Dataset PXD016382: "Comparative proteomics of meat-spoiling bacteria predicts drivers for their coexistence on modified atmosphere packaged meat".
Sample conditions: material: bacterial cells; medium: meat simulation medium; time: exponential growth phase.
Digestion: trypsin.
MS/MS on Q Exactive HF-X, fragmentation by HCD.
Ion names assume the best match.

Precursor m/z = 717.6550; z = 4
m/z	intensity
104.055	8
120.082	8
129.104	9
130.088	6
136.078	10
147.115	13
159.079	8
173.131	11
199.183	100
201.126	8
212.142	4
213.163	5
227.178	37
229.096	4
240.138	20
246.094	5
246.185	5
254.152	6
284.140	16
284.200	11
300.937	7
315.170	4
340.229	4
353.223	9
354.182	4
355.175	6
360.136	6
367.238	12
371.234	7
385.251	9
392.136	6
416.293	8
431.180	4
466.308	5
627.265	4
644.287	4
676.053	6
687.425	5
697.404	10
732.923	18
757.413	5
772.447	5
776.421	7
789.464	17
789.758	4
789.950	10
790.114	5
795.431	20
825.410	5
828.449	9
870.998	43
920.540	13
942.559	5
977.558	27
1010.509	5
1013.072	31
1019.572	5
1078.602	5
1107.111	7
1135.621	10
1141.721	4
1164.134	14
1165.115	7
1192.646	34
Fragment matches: 147.115 (y1), 246.185 (y2), 416.293 (y4), 687.425 (y6), 1141.721 (y10), 697.404 (y12^2+), 732.923 (y13^2+), 789.464 (y14^2+), 870.998 (y15^2+), 920.540 (y16^2+), 977.558 (y17^2+), 1013.072 (y18^2+), 1078.602 (y19^2+), 1107.111 (y20^2+), 1135.621 (y21^2+), 757.413 (y21^3+), 1164.134 (y22^2+), 776.421 (y22^3+), 1192.646 (y23^2+), 795.431 (y23^3+), 828.449 (y24^3+), 227.178 (b2), 284.200 (b3), 385.251 (b4), 129.104 (y1-18), 130.088 (y1-17), 367.238 (b4-18), 466.308 (b5-18), 199.183 (a2), 159.079 (GT internal), 173.131 (TV-28 internal), 201.126 (TV internal), 229.096 (GGGG internal), 246.094 (GGM internal), 315.170 (GTVG internal), 371.234 (IGTV internal), 104.055 (M immonium), 136.078 (Y immonium)
Top hit: IIGTVGGGGMANVYLAHDLILDRDVAVK, 99%
Elemental formula: C127H211N35O38S
Intensity explained: 77%
Bonds covered: 20 of 27
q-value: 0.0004